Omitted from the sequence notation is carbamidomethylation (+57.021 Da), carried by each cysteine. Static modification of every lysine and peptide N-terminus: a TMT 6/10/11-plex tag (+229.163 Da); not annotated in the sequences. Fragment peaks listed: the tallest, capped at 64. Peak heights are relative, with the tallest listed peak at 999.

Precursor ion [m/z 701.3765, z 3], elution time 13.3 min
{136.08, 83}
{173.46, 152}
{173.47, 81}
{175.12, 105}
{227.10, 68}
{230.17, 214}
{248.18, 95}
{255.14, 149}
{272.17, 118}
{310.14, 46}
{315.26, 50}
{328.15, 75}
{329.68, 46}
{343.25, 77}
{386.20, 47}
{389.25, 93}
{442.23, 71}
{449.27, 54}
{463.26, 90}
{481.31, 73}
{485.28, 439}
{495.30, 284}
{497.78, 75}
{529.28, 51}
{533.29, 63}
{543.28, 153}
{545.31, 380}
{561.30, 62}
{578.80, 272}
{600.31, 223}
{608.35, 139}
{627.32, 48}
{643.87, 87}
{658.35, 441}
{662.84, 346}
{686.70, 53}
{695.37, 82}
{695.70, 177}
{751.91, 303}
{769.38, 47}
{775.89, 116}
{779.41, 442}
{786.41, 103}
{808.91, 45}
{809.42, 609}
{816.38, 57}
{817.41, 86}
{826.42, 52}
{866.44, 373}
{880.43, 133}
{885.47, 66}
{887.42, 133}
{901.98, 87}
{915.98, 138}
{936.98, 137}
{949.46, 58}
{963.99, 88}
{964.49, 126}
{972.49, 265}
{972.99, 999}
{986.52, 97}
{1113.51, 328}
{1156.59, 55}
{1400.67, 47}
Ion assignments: y1 175.12 | y2 272.17 | y4 485.28 | y5 600.31 | y7 816.38 | y8 887.42 | y10 1113.51 | y12^2+ 779.41 | y14^2+ 880.43 | b1 343.25 | b3 545.31 | b5^2+ 495.30 | b7^2+ 608.35 | b8^2+ 643.87 | b10^2+ 751.91 | b11^2+ 809.42 | b12^2+ 866.44 | b13^2+ 915.98 | y2-NH3 255.14 | a1 315.26 | parent-H2O^3+ 695.37 | parent-NH3^3+ 695.70 | internal PE 227.10 | cleaved tag 230.17
Putative peptide: LSDSKPEATDDNVPR
Confidence: 0.99
Lower-ranked matches: none close
Modifications: only the fixed ones
Formula: C83[13C]8H150N22[15N]2O32
Precursor mass error: +0.9 ppm
Share of listed intensity explained: 50%
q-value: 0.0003
Source protein: BTB domain-containing protein (CTHT_0050450, G0SD17)
Position in protein: 767-781
Taxon: Chaetomium thermophilum
Order not shown by the fragments: S2-D3, S4-K5, P6-E7, T9-D10

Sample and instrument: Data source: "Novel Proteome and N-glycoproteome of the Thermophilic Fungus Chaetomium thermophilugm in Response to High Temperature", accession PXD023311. Sample organism: Thermochaetoides thermophila. Experimental condition: strain: CGMCC 3.17990; material: mycelium; medium: CCM medium; time: 3 days growth; temperature: 30, 50 and 55 °C mixed in one TMT set; fraction: 6. Cleavage enzyme: trypsin. MS/MS on Q Exactive Plus, fragmentation by HCD.